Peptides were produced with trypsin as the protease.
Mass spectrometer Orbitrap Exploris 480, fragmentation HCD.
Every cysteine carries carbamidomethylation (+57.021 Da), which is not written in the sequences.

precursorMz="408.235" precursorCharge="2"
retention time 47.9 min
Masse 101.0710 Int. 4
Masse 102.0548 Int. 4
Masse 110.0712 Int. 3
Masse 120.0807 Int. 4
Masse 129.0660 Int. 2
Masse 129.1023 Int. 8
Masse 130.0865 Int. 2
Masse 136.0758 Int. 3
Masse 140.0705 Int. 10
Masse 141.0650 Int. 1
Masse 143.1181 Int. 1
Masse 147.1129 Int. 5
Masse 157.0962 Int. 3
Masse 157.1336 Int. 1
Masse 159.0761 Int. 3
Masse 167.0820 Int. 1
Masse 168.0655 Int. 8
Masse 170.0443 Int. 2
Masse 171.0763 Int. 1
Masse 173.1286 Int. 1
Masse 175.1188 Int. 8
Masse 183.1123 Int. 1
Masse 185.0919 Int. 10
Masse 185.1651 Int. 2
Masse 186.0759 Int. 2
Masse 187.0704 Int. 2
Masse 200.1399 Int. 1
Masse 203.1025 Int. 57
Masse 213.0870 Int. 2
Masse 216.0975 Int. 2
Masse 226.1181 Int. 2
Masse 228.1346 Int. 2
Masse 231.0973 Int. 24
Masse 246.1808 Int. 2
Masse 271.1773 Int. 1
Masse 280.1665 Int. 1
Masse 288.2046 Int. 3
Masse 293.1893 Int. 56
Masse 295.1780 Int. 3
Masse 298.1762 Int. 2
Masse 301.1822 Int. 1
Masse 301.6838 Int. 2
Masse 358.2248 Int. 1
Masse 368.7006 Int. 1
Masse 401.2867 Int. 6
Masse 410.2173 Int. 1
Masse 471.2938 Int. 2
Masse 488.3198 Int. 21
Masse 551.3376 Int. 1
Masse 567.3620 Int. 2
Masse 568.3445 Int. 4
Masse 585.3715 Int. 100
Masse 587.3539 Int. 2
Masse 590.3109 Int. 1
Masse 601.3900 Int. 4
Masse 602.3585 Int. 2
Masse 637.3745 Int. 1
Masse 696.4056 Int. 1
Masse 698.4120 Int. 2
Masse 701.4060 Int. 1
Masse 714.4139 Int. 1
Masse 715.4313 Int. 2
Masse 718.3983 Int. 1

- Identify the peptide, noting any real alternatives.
  1. TEPSLLR 99%

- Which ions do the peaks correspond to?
  585.3715	y5
203.1025	a2
293.1893	y5++
231.0973	b2
488.3198	y4
185.0919	PS internal
175.1188	y1
401.2867	y3
102.0548	immonium E
568.3445	y5-NH3
157.0962	PS-CO internal
288.2046	y2
567.3620	y5-H2O
298.1762	PSL internal
471.2938	y4-NH3
213.0870	b2-H2O
167.0820	PS-H2O internal
271.1773	y2-NH3
696.4056	y6-H2O
714.4139	y6
280.1665	PSL-H2O internal

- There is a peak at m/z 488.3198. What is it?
  The ion y4 accounts for m/z 488.3198: the last 4 residues (SLLR), charge 1+.

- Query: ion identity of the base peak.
  The ion y5 accounts for m/z 585.3715: the last 5 residues (PSLLR), charge 1+.

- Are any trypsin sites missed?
  No, none.

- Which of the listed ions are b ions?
  b2.